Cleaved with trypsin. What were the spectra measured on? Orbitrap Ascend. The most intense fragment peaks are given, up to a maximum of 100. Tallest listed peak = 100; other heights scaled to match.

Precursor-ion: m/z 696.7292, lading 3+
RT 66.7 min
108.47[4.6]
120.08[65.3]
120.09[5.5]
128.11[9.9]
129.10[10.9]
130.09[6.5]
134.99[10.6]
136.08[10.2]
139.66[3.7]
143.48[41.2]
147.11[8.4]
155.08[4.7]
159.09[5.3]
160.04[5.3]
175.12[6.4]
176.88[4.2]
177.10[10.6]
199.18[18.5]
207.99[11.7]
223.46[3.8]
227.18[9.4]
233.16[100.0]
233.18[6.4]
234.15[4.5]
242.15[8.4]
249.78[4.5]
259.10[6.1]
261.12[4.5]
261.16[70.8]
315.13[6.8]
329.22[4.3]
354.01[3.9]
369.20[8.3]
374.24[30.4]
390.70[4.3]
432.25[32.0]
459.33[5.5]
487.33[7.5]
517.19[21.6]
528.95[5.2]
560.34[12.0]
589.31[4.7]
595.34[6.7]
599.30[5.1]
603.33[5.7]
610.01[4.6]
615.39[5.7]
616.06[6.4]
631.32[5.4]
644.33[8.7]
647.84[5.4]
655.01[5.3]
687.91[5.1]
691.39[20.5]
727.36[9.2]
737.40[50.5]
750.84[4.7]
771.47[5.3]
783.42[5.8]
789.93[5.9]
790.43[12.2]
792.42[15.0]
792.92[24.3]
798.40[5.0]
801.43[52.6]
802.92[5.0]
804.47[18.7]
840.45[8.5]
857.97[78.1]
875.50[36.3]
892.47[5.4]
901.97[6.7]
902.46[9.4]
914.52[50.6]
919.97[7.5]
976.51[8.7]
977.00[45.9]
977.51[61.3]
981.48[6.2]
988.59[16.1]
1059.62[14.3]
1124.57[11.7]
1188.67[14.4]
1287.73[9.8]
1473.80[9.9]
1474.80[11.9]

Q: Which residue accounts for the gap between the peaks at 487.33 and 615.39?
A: A difference of 128.06 is observed; it matches glutamine (Q), residue mass 128.06.

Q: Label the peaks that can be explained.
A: y1 +K 147.11, y2 +S 234.15, y4 +PT 432.25, y5 +K 560.34, y6 +M 691.39, y7 +L 804.47, y8 +A 875.50, y9 +I 988.59, y10 +A 1059.62, y11 +E 1188.67, y12 +V 1287.73, y14 +GE 1473.80, y14^2 737.40, y15^2 +Q 801.43, y16^2 +L 857.97, y17^2 +I 914.52, y17^3 610.01, b2 +FL 261.16, b3 +I 374.24, b4 +L 487.33, b5 +Q 615.39, y1-H2O 129.10, y1-NH3 130.09, y3-H2O^2 159.09, y15-H2O^2 792.42, y15-NH3^2 792.92, a2 233.16, a4 459.33, LI-CO internal 199.18, LI internal 227.18, LQ internal 242.15, QGE internal 315.13, imm(F) 120.08, y14 M+1 1474.80

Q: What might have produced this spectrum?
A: {"FLILQGEVEAIALMKPTSK": 0.99}